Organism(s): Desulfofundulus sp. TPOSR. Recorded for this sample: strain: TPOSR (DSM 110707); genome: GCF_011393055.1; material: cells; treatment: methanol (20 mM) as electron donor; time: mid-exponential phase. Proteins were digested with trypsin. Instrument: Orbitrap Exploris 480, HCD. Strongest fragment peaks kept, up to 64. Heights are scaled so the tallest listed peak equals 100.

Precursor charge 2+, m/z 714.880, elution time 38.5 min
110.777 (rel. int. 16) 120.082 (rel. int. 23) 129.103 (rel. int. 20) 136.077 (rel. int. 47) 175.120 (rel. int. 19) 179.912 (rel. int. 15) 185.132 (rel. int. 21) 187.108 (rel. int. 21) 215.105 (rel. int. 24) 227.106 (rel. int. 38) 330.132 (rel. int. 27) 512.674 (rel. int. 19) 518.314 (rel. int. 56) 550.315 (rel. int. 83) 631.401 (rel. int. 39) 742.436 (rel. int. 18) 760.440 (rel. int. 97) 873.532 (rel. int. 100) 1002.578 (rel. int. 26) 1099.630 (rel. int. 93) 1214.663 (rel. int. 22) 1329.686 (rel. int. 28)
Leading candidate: VDDPELEIVLMR - 0.99
Calculated mass: 1427.7330 Da; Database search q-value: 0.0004; Specificity: one end was not made by the enzyme
Peak identities: 175.12 y1, 187.11 a2, 215.11 b2, 227.11 internal-PE, 330.13 b3, 518.31 y4, 550.32 y9 2+, 631.40 y5, 742.44 y6-H2O, 760.44 y6, 873.53 y7, 1002.58 y8, 1099.63 y9, 1214.66 y10, 1329.69 y11